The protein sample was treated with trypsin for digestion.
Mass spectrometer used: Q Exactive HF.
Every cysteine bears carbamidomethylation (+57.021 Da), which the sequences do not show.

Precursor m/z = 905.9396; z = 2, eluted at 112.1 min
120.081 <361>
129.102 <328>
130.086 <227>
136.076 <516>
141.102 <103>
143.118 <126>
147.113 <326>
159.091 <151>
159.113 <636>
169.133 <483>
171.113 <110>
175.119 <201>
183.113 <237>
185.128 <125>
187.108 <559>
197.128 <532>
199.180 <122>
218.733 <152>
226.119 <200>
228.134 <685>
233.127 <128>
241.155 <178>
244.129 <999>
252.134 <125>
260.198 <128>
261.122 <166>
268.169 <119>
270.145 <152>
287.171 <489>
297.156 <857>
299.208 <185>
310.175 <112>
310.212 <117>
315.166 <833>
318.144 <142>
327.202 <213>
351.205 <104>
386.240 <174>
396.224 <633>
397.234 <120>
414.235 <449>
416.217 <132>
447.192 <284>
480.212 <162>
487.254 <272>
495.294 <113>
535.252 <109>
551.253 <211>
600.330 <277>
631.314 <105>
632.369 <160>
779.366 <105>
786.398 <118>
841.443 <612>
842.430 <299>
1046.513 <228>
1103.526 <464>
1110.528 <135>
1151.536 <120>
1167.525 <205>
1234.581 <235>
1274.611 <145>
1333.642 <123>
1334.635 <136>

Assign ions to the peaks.
y1-H2O 129.102
y1-NH3 130.086
Y immonium 136.076
internal-AV-CO 143.118
y1 147.113
a2 159.113
internal-AV 171.113
internal-LA 185.128
b2 187.108
b3-H2O 226.119
internal-VGA 228.134
internal-PY-CO 233.127
b3 244.129
internal-PY 261.122
a4 287.171
b4-H2O 297.156
b4 315.166
internal-GPY 318.144
internal-VGAV 327.202
a5 386.240
b5-H2O 396.224
b5 414.235
y4-CH4SO 416.217
y4 480.212
y5-CH4SO 487.254
b6-H2O 495.294
y5 551.253
y7 779.366
y8-CH4SO 786.398
y10-CH4SO 1046.513
y11 1167.525
y12-CH4SO 1234.581
y13-CH4SO 1333.642
y13-CH4SO M+1 1334.635

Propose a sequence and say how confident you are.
{"SVGAVVMGPYADLAEGM[+15.9949]K": "secure"}